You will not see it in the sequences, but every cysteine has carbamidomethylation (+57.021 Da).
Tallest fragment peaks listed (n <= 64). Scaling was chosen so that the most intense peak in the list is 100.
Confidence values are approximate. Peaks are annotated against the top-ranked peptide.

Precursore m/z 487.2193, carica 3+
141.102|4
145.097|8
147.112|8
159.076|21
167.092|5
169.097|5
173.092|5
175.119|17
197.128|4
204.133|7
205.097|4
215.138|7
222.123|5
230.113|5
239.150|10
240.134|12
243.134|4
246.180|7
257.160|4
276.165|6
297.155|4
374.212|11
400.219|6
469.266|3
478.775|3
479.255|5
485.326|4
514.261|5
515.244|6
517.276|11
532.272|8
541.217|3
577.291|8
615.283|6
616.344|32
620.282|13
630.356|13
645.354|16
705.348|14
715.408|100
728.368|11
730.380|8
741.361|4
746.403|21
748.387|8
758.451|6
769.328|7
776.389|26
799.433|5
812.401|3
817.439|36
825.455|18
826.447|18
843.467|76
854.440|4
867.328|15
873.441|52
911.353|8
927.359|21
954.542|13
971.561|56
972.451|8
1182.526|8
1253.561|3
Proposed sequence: none found
Neutral mass: 1458.636 Da

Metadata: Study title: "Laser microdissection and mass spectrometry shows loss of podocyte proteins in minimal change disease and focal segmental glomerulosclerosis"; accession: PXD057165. The sample derives from Homo sapiens. Observational proteomic study comparing podocyte proteins in laser-microdissected glomeruli from kidney biopsies of adults with minimal change disease and primary focal segmental glomerulosclerosis against membranous nephropathy (proteinuric control) and time-zero kidney transplant biopsies (nonproteinuric control). Each case was processed and analysed separately by label-free LC-MS/MS. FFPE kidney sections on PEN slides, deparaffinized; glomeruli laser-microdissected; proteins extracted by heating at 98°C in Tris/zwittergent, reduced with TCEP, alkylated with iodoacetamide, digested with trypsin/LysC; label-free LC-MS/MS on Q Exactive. The sample: material: kidney glomeruli (laser-microdissected, FFPE biopsy); clinical group: membranous nephropathy. The proteins underwent trypsin digestion. Acquisition instrument: Q Exactive.